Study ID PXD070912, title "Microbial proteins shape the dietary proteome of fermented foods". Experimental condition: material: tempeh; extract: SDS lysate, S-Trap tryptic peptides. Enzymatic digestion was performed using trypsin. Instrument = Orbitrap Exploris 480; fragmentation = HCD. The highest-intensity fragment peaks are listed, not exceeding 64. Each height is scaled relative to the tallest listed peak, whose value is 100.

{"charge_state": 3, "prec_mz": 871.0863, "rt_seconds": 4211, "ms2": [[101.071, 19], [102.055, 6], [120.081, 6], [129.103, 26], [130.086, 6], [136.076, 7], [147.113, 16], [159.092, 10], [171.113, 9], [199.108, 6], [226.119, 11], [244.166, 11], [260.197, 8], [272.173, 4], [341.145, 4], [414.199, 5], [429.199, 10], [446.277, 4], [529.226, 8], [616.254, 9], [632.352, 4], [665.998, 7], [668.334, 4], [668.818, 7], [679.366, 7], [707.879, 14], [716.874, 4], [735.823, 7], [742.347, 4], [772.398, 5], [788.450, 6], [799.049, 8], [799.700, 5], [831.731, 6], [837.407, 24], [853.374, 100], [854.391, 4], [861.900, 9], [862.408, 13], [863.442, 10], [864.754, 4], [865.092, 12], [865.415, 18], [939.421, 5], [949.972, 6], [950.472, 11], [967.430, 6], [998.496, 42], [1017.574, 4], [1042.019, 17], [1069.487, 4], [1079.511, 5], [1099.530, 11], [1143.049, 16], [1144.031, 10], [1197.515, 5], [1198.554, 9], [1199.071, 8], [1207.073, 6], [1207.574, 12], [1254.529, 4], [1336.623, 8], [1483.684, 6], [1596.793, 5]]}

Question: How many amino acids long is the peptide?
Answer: The peptide has 23 residues.

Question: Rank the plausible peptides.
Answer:
1. TPQSDSPPEEEGPQDTKGVWWIK (prob. 99%)

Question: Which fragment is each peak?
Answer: y17(2+) 998.496, y1-H2O 129.103, immonium Q 101.071, parent-NH3(3+) 865.415, y18(2+) 1042.019, y1 147.113, y20(2+) 1143.049, y12(2+) 707.879, parent-H2O(3+) 865.092, y21(2+) isotope 1207.574, y16(2+) isotope 950.472, y19(2+) 1099.530, immonium W 159.092, y21-NH3(2+) 1198.554, a2 171.113, b6 616.254, y2 260.197, b5 529.226, y11(2+) 679.366, y16(2+) 949.972, immonium E 102.055, b2 199.108, y21(2+) 1207.073, y6 788.450, y1-NH3 130.086, b9 939.421, b4 414.199, y13(2+) 772.398, y3 446.277, y4 632.352, b12 1254.529, int. PQD 341.145, y8 1017.574

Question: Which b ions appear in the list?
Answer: b2, b4, b5, b6, b9 and b12.

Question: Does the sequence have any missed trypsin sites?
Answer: Yes: after K17 (1 in all).